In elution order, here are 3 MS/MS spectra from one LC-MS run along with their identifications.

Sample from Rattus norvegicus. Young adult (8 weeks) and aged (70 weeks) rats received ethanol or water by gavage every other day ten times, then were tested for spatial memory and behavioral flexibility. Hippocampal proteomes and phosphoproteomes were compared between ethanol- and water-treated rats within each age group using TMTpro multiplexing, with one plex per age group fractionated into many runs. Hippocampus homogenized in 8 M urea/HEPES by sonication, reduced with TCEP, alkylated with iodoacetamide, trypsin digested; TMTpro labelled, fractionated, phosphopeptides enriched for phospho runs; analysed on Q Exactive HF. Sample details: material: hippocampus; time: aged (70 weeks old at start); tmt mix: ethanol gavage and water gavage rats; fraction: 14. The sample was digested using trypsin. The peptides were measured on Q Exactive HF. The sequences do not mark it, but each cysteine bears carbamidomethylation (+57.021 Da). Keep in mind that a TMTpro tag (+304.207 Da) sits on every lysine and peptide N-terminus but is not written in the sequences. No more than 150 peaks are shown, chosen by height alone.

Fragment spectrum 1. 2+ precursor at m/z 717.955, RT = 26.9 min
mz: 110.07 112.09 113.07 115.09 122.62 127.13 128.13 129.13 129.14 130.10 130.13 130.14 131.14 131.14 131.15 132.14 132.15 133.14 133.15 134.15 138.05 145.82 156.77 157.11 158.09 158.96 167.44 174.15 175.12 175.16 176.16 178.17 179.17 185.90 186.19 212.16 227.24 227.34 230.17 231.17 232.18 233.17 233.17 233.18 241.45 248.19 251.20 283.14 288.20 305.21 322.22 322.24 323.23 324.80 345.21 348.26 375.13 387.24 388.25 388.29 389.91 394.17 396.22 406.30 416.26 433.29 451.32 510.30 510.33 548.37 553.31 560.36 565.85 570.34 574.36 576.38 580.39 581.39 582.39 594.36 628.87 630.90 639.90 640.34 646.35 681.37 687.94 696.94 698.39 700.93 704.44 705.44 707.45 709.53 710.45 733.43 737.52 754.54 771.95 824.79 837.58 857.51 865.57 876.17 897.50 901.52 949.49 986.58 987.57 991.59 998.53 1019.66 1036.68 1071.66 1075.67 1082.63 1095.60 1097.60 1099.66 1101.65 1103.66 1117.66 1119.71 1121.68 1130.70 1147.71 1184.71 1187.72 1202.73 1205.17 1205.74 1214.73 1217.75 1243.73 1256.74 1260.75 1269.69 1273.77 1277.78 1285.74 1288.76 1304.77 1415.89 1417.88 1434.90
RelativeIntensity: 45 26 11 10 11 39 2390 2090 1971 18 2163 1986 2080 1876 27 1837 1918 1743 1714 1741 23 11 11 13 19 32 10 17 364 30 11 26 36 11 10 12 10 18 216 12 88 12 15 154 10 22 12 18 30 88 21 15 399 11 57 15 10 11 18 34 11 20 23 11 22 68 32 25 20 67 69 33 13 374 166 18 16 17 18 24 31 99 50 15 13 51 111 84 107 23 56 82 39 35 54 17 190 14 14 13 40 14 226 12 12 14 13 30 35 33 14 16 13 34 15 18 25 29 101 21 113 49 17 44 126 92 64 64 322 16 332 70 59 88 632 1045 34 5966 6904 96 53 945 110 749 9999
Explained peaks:
- y_1, 175.12
- y_2, 288.20
- y_3, 416.26
- y_5, 570.34
- y_6, 698.39
- b_1, 737.52
- b_2, 865.57
- b_4, 1019.66
- b_4++, 510.33
- b_5, 1147.71
- b_5++, 574.36
- b_6++, 630.90
- y_1-H2O, 157.11
- y_1-NH3, 158.09
- y_5-NH3, 553.31
- y_6-NH3, 681.37
- a_1, 709.53
- a_2, 837.58
- a_5, 1119.71
- p, 1434.90
- imm(R-NH3), 112.09
- whole tag, 305.21
- reporter ion, 127.13
- reporter ion, 128.13
- reporter ion, 129.13
- reporter ion, 129.14
- reporter ion, 130.13
- reporter ion, 130.14
- reporter ion, 131.14
- reporter ion, 131.14
- reporter ion, 131.15
- reporter ion, 132.14
- reporter ion, 132.15
- reporter ion, 133.14
- reporter ion, 133.15
- reporter ion, 134.15
Best match: KQPGQLR
Match confidence: 90%
Bonds covered: 5 of 6
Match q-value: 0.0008
Protein: Protein LZIC (Lzic, Q5PQN7)
Residues: 101-107
Neutral mass: 1433.895 Da
Residues whose order the peaks leave open: P3-G4

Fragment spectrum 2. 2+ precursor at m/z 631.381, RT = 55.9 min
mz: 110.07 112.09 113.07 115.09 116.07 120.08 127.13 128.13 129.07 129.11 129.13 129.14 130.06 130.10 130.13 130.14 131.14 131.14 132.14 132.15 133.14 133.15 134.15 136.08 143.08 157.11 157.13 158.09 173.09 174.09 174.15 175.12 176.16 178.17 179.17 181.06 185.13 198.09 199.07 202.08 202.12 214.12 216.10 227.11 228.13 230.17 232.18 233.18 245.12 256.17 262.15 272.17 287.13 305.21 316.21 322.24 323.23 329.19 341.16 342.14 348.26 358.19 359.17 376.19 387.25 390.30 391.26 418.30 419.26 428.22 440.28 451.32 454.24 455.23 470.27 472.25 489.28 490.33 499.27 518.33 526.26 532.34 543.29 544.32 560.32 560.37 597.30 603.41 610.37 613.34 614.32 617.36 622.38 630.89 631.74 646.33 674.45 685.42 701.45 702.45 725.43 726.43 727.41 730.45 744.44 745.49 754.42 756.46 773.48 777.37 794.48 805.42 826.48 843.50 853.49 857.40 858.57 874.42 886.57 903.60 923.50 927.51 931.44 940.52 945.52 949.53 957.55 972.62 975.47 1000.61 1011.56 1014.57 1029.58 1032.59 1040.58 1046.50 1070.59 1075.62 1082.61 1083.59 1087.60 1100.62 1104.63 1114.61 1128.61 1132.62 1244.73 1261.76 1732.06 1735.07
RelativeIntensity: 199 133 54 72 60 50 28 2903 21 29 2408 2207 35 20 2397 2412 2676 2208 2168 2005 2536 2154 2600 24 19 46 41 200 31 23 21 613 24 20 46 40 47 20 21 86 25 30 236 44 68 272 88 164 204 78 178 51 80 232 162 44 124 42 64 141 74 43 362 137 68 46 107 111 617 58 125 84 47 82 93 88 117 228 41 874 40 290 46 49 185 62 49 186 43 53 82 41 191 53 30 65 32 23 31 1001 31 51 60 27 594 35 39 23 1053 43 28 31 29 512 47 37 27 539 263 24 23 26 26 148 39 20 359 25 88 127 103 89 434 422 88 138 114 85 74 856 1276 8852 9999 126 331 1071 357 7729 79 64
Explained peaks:
- y_1, 175.12
- y_2, 262.15
- y_3, 376.19
- y_4, 489.28
- y_5, 560.32
- y_7, 744.44
- y_8, 843.50
- b_1, 419.26
- b_2, 518.33
- b_4, 702.45
- b_5, 773.48
- b_6, 886.57
- b_7, 1000.61
- y_1-H2O, 157.11
- y_1-NH3, 158.09
- y_2-NH3, 245.12
- y_3-H2O, 358.19
- y_3-NH3, 359.17
- y_4-NH3, 472.25
- y_5-NH3, 543.29
- y_6-H2O, 613.34
- y_6-NH3, 614.32
- y_7-H2O, 726.43
- y_7-NH3, 727.41
- y_8-NH3, 826.48
- b_4-NH3, 685.42
- b_5-NH3, 756.46
- a_1, 391.26
- a_2, 490.33
- a_3, 603.41
- a_4, 674.45
- a_5, 745.49
- a_6, 858.57
- a_7, 972.62
- p-H2O++, 622.38
- p, 1261.76
- imm(R-NH3), 112.09
- imm(R), 129.11
- whole tag, 305.21
- reporter ion, 127.13
- reporter ion, 128.13
- reporter ion, 129.13
- reporter ion, 129.14
- reporter ion, 130.13
- reporter ion, 130.14
- reporter ion, 131.14
- reporter ion, 131.14
- reporter ion, 132.14
- reporter ion, 132.15
- reporter ion, 133.14
- reporter ion, 133.15
- reporter ion, 134.15
Best match: NVIAALNSR
Match confidence: 99%
Bonds covered: 7 of 8
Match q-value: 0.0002
Protein: ER membrane protein complex subunit 1 (Emc1, A0A8I5ZYA8)
Residues: 61-69
Neutral mass: 1260.747 Da
Residues whose order the peaks leave open: I3-A4

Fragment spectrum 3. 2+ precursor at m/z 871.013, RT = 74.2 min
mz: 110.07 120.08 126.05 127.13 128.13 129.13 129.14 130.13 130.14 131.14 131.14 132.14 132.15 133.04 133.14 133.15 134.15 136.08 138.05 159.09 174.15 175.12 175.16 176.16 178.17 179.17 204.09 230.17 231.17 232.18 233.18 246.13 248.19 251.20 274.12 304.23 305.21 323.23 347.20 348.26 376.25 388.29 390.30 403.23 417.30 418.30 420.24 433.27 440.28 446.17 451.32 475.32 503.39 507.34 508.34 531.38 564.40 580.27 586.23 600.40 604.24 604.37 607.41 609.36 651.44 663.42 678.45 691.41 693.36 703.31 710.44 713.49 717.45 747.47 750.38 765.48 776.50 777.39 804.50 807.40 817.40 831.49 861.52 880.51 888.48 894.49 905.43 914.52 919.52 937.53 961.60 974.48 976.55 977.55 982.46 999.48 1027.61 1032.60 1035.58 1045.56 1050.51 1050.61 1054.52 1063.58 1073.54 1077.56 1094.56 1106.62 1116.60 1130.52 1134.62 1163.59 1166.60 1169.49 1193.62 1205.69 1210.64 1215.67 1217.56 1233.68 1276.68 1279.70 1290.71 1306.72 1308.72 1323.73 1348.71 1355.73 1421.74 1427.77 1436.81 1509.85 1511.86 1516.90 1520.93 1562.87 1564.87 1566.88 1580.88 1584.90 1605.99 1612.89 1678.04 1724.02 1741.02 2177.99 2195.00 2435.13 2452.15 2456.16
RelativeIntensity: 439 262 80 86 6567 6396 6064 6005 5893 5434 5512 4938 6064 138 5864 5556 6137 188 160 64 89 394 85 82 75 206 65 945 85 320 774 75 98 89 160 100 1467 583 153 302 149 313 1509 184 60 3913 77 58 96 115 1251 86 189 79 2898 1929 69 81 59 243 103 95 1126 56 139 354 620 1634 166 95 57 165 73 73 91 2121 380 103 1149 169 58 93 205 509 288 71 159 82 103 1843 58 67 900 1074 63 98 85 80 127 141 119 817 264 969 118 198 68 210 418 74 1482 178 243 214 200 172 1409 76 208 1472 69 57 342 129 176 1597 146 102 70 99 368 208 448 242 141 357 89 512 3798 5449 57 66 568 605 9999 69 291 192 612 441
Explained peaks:
- y_1, 451.32
- y_2, 508.34
- y_3, 607.41
- y_4, 678.45
- y_5, 765.48
- y_6, 880.51
- y_7, 937.53
- y_8, 1050.61
- y_9, 1210.64
- y_10, 1323.73
- b_1, 418.30
- b_2, 531.38
- b_3, 691.41
- b_4, 804.50
- b_5, 861.52
- b_6, 976.55
- b_7, 1063.58
- b_8, 1134.62
- b_9, 1233.68
- b_10, 1290.71
- y_5-H2O, 747.47
- y_7-H2O, 919.52
- y_8-H2O, 1032.60
- y_9-NH3, 1193.62
- b_7-H2O, 1045.56
- b_8-H2O, 1116.60
- b_9-H2O, 1215.67
- a_1, 390.30
- a_2, 503.39
- a_3, 663.42
- a_4, 776.50
- a_7, 1035.58
- a_8, 1106.62
- a_9, 1205.69
- p, 1741.02
- int IC-CO, 246.13
- int IC, 274.12
- int CLGD, 446.17
- imm(C(cam)), 133.04
- whole tag, 305.21
- reporter ion, 127.13
- reporter ion, 128.13
- reporter ion, 129.13
- reporter ion, 129.14
- reporter ion, 130.13
- reporter ion, 130.14
- reporter ion, 131.14
- reporter ion, 131.14
- reporter ion, 132.14
- reporter ion, 132.15
- reporter ion, 133.14
- reporter ion, 133.15
- reporter ion, 134.15
- b_6 isotope, 977.55
Best match: IICLGDSAVGK
Match confidence: 99%
Bonds covered: 10 of 10
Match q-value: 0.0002
Neutral mass: 1740.011 Da
Residues whose order the peaks leave open: none